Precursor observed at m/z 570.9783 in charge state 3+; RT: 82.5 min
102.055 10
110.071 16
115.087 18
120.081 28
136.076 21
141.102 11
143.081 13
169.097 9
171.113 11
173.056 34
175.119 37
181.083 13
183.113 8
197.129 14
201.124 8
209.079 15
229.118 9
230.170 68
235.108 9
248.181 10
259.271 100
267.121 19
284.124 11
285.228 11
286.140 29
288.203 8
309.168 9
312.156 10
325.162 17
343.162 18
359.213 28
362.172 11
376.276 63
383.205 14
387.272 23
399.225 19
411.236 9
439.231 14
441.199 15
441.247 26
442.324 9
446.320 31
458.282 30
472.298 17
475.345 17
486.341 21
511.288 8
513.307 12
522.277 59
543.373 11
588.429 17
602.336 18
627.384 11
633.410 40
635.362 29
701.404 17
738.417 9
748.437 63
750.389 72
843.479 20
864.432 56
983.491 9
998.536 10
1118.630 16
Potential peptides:
- [+229.1629]-EYIDNVDFVIVR (0.99)
Modifications: a TMT 6/10/11-plex tag on the N-terminus
Formula: C76[13C]4H124N17[15N]O23
Precursor mass error: -3.5 ppm
Intensity explained: 41%
Bond coverage: 10 of 11
Source protein: 3-isopropylmalate dehydrogenase (leuB, P05645)
Location: 123-134
Labelled peaks:
  102.055 immonium E
  120.081 immonium F
  136.076 immonium Y
  175.119 y1
  230.170 tag ion
  343.162 internal IDN
  359.213 b1
  362.172 internal VDF
  387.272 y3
  486.341 y4
  522.277 b2
  633.410 y5
  635.362 b3
  748.437 y6
  750.389 b4
  864.432 b5

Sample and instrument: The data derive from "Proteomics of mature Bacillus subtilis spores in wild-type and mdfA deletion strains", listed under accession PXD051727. The sample material stems from Bacillus subtilis PY79. The sample: strain: PY79; material: mature spores; extract: high pH reversed-phase peptide fraction; fraction: 2. enzyme=trypsin. The mass spectrometer was Orbitrap Fusion.